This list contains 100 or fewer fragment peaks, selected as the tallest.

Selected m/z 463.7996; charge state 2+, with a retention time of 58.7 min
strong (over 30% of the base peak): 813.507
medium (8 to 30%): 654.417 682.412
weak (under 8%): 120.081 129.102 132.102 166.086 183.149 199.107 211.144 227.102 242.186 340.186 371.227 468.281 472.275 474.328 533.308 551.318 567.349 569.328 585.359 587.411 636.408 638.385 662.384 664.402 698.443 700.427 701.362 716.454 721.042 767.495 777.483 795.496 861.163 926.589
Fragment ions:
813.507: y7
682.412: b6
654.417: a6
716.454: y6
664.402: b6-H2O
587.411: y5
795.496: b7
926.589: precursor
569.328: internal-PELTK
227.102: internal-PE
132.102: y1
340.186: b3
474.328: y4
183.149: a2
777.483: b7-H2O
199.107: internal-PE-CO
211.144: b2
698.443: y6-H2O
242.186: internal-KL
472.275: internal-ELTK
Best candidate: LPELTKLL
ID confidence: low
Could also be: IPEIKTIL (low)
Observed mass: 925.585 Da

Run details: Taxonomy: Homo sapiens. Cells lysed, HLA-I complexes immunoprecipitated with W6/32, peptides acid-eluted, RP-HPLC fractionated (odd/even pools without beta2-microglobulin), label-free LC-MS/MS on Orbitrap Fusion Lumos with de novo sequencing. Experimental condition: strain: C8166; material: T cell line cells; treatment: uninfected; extract: HLA class I-bound peptides (W6/32 immunoprecipitation). Peptides analyzed as is, no protease digest. Instrument: Orbitrap Fusion Lumos.